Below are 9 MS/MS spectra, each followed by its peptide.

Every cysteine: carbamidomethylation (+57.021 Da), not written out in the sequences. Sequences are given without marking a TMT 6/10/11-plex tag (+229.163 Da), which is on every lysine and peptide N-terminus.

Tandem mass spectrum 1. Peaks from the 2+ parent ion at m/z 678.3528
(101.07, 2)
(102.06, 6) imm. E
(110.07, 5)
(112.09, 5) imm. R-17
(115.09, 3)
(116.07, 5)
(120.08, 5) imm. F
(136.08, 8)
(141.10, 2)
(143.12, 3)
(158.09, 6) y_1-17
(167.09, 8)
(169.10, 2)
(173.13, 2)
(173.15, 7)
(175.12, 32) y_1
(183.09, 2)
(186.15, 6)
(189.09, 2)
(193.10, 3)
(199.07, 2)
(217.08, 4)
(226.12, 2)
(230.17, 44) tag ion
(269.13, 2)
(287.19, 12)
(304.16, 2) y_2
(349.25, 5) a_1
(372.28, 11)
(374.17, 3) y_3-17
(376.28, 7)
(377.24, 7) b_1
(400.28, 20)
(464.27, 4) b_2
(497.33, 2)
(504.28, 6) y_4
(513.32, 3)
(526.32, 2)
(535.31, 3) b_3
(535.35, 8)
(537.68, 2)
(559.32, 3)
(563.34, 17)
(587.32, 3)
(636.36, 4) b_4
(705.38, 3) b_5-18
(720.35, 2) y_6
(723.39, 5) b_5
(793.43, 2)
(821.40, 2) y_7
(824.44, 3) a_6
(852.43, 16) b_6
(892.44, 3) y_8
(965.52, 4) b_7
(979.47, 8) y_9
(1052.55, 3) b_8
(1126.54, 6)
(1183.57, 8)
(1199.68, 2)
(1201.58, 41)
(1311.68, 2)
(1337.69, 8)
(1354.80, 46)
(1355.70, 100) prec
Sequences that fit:
#1 FSATSELSER (99%)
Bonds covered: 9 of 9; Order not shown by the fragments: none

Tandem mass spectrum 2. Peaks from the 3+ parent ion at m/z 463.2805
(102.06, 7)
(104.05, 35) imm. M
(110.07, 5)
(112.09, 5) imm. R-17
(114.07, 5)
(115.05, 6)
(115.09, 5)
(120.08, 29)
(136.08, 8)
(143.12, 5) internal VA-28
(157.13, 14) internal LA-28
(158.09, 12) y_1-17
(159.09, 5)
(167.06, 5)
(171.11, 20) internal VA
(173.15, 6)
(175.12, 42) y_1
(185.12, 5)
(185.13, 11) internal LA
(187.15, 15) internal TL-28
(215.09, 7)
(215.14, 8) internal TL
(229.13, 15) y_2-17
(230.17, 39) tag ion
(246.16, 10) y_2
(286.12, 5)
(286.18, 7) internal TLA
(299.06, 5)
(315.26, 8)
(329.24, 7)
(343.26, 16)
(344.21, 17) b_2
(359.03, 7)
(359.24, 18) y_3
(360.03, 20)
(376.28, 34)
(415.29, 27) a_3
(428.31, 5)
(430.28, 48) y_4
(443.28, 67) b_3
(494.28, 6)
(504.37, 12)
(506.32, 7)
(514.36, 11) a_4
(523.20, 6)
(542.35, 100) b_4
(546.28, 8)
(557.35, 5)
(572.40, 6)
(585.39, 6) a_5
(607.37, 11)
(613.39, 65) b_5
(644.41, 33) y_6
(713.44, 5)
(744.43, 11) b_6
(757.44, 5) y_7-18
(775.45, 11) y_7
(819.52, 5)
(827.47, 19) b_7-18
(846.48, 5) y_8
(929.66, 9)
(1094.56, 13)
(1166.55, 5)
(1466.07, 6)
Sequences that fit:
#1 GGVVAMTLAIAR (99%)
Bonds covered: 9 of 11; Order not shown by the fragments: G1-G2, T7-L8

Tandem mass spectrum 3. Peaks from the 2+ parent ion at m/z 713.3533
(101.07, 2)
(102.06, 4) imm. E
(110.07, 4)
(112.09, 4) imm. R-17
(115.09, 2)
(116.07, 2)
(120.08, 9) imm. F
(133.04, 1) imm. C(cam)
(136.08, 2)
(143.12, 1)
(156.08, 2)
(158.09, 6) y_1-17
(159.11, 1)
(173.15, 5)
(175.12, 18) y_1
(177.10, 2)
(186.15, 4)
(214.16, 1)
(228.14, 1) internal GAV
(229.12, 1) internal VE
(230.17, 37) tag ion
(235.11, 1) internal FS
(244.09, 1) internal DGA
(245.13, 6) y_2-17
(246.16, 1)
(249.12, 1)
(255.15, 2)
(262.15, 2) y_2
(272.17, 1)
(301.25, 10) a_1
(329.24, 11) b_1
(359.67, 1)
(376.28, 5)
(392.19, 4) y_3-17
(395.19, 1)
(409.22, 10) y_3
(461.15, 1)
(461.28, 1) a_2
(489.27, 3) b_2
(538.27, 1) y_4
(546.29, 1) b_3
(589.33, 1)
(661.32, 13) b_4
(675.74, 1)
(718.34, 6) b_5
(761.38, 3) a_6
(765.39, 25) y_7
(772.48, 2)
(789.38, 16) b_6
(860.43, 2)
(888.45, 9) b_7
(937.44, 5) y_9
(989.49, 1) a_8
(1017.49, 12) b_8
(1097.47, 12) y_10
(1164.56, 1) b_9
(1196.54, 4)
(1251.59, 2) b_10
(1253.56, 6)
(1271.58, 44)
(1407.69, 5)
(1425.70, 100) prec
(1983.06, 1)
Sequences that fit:
#1 VCGDGAVEFSR (99%)
Bonds covered: 10 of 10; Order not shown by the fragments: none

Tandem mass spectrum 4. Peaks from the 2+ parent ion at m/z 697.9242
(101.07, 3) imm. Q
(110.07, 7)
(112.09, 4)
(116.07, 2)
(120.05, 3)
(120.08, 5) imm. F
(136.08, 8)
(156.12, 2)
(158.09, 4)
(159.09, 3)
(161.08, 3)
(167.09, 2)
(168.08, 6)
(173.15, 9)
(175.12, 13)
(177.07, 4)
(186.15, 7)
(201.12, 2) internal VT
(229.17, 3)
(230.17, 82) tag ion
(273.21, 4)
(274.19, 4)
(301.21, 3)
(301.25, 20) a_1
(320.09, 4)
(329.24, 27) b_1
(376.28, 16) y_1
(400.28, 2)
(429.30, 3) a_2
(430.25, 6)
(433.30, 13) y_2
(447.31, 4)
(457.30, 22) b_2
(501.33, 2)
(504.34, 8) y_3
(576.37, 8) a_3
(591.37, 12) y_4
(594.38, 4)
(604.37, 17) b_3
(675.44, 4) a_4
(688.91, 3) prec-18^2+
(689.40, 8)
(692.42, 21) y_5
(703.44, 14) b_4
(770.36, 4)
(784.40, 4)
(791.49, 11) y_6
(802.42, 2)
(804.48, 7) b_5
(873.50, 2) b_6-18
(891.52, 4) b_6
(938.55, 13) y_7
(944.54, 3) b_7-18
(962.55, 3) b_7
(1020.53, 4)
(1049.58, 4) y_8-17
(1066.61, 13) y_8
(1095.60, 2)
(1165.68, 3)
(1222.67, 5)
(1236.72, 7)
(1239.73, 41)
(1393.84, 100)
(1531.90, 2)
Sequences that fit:
#1 VQFVTSAGK (99%)
Bonds covered: 8 of 8; Order not shown by the fragments: none

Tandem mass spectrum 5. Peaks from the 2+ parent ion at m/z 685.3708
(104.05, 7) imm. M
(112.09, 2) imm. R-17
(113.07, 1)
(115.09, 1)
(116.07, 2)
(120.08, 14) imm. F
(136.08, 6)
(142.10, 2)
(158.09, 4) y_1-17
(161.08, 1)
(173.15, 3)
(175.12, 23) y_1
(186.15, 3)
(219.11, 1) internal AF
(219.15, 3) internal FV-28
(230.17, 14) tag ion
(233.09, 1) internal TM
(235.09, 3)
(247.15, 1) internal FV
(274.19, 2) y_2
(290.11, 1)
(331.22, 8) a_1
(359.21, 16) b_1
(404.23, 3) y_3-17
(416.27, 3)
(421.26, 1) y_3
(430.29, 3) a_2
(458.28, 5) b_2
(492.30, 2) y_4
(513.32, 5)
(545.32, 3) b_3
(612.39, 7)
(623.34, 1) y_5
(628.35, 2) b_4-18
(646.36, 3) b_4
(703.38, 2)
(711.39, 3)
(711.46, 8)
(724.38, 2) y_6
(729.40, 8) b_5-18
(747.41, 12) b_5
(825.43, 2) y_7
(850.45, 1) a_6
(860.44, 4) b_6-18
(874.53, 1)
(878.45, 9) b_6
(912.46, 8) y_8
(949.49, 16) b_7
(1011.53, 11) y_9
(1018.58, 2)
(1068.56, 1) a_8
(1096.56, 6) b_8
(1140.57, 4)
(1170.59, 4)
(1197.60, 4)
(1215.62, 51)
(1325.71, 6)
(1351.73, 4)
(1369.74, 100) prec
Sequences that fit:
#1 EVSTTMAFVR (99%)
Bonds covered: 9 of 9; Order not shown by the fragments: none

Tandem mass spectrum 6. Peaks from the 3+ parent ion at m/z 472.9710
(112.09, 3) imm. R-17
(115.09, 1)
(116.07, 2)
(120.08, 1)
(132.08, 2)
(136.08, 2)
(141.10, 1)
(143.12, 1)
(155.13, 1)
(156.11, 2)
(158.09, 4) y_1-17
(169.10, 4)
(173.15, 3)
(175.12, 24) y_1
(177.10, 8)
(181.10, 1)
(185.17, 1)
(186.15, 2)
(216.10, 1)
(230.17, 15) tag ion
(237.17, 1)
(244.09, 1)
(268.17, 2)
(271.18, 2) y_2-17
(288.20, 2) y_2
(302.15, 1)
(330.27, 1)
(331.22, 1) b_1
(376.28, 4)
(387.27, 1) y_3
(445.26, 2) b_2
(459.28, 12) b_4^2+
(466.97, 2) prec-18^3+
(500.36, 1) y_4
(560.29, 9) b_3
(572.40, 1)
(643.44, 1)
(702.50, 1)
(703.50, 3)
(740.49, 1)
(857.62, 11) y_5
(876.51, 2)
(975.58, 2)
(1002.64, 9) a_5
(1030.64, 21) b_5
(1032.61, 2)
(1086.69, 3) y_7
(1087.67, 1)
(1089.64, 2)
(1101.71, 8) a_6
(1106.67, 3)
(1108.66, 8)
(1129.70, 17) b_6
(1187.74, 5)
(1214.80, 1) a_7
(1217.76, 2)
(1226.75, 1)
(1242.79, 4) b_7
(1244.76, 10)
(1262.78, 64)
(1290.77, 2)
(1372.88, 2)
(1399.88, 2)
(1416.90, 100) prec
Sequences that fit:
#1 TNDKLVLR (99%)
Bonds covered: 7 of 7; Order not shown by the fragments: none

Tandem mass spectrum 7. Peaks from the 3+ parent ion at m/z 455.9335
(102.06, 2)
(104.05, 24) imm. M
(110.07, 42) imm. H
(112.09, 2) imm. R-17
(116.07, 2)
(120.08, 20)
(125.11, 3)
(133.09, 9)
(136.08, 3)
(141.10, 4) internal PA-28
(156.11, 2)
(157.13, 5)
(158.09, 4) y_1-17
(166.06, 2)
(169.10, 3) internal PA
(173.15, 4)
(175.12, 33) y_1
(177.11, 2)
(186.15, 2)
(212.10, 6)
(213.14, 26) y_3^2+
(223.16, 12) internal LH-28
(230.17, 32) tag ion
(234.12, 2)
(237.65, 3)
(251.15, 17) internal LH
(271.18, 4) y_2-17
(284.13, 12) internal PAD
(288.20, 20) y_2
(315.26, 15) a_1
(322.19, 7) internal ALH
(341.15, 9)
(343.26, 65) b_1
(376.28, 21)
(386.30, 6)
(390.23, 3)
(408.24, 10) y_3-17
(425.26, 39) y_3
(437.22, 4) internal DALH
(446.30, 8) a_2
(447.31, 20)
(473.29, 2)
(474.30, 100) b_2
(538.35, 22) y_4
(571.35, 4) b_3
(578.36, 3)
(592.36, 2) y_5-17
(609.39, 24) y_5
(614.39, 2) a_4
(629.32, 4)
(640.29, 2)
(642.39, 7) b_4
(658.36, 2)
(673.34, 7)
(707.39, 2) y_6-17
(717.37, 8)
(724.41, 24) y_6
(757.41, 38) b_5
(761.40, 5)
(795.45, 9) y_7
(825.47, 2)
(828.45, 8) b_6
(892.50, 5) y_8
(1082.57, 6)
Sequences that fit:
#1 LMPADALHIR (99%)
Bonds covered: 9 of 9; Order not shown by the fragments: none

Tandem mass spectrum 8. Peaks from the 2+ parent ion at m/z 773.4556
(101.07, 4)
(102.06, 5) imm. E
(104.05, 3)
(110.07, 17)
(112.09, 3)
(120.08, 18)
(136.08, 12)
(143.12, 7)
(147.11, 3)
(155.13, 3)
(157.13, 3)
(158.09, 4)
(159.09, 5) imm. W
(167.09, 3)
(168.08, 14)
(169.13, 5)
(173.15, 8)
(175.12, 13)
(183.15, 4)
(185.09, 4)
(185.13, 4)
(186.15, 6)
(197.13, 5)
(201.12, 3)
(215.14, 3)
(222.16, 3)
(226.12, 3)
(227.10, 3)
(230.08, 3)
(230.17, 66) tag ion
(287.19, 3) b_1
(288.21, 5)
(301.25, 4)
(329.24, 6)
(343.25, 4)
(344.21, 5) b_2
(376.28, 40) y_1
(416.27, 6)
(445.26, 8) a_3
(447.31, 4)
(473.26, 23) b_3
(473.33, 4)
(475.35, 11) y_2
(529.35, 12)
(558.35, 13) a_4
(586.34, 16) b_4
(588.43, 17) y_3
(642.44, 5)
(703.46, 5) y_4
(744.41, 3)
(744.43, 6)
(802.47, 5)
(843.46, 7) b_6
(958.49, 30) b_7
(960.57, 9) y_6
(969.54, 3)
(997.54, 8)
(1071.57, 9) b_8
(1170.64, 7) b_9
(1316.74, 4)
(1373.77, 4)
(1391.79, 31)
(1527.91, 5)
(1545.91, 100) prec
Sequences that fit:
#1 GGEIWADLVK (99%)
Bonds covered: 8 of 9; Order not shown by the fragments: W5-A6

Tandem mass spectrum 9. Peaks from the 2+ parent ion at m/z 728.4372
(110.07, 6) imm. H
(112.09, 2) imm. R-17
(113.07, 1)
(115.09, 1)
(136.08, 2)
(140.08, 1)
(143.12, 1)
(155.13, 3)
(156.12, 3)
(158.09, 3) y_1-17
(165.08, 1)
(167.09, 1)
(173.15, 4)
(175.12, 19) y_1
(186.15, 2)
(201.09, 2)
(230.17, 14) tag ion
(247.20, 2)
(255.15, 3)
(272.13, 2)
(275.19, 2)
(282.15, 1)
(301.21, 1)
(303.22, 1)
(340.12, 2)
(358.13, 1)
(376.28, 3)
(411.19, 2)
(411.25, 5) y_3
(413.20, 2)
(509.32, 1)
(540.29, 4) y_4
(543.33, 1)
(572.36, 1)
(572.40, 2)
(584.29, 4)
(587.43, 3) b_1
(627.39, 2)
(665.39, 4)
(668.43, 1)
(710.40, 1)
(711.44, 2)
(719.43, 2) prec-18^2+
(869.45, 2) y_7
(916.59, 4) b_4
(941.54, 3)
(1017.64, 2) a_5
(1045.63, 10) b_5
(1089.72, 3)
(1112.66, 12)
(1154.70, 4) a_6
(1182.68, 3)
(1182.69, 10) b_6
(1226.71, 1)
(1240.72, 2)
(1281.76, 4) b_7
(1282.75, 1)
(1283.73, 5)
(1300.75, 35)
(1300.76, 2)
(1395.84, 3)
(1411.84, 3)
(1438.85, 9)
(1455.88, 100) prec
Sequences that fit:
#1 KVTEEHVR (98%)
Bonds covered: 5 of 7; Order not shown by the fragments: V2-E4

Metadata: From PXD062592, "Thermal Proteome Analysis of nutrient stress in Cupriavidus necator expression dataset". The material is from Cupriavidus necator H16. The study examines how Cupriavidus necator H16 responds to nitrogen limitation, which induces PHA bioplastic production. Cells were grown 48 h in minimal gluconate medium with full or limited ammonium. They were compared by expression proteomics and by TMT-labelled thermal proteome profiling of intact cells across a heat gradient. Enzyme: trypsin. The data come from Q Exactive. Fragment m/z values are singly charged equivalents where a charge could be assigned, and as recorded otherwise.